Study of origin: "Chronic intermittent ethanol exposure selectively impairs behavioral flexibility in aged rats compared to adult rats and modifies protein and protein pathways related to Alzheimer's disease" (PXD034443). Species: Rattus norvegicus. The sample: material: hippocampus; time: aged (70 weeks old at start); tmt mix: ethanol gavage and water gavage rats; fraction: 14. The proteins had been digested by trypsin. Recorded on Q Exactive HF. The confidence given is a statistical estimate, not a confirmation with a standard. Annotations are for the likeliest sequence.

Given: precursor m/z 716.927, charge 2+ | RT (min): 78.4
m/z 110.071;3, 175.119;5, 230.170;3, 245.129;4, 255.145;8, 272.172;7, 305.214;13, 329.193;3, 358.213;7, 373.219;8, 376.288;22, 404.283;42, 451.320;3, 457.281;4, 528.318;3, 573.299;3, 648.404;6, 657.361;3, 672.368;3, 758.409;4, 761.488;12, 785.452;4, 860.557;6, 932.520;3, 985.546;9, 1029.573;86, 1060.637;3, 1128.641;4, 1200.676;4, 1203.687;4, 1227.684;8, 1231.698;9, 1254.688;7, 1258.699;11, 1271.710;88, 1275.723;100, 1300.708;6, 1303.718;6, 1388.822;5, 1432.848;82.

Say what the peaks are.
175.12 is y1 +R, 272.17 is y2 +P, 373.22 is y3 +T, 573.30 is y5 +AE, 672.37 is y6 +V, 785.45 is y7 +L, 932.52 is y8 +F, 1029.57 is y9 +P, 404.28 is b1 +(tmtpro)-V, 648.40 is b3 +PF, 761.49 is b4 +L, 860.56 is b5 +V, 1060.64 is b7 +AE, 255.15 is y2-NH3, 376.29 is a1, 1432.85 is precursor, 358.21 is int(PFL), 457.28 is int(PFLV), 528.32 is int(PFLVA), 657.36 is int(PFLVAE), 305.21 is whole tag

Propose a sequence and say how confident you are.
(tmtpro)-VPFLVAETPR
Probability: 99%

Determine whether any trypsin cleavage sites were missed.
Zero.

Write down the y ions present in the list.
y1, y2, y3, y5, y6, y7, y8 and y9.

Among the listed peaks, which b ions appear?
b1, b3, b4, b5 and b7.

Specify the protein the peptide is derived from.
5'-AMP-activated protein kinase catalytic subunit alpha-1 (Prkaa1, P54645), residues 375 to 384.